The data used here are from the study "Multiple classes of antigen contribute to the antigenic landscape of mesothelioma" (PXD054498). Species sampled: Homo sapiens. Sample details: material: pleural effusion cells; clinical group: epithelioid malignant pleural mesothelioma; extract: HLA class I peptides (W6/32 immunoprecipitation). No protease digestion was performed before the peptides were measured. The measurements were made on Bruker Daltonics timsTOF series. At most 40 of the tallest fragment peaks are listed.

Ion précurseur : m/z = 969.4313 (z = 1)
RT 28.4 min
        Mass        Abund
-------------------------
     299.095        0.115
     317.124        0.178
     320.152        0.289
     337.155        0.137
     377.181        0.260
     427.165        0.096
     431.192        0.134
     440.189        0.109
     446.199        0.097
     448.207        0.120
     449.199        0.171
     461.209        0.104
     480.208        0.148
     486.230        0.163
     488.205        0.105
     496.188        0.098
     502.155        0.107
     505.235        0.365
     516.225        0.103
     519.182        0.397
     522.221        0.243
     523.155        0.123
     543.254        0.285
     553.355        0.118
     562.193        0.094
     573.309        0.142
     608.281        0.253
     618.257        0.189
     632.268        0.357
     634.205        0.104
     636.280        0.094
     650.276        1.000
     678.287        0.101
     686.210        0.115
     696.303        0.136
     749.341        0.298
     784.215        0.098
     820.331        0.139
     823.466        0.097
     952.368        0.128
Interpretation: GYVQGMSDL
Est. probability: 99%
Modified residues: none
Calculated mass: 968.4273 Da
Error: -3.4 ppm
Intensity explained: 53%
Backbone bonds with an ion: 5 of 8
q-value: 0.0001
Neutral mass: 968.424 Da
Order not shown by the fragments: G1-Y2, S7-L9
Marked peaks: internal-QGM = 317.124, b3 = 320.152, b4-NH3 = 431.192, b4 = 448.207, b5-NH3 = 488.205, b5 = 505.235, y5 = 522.221, a6 = 608.281, b6-H2O = 618.257, y6-H2O = 632.268, b6 = 636.280, y6 = 650.276, y7 = 749.341, b8-H2O = 820.331, precursor-NH3 = 952.368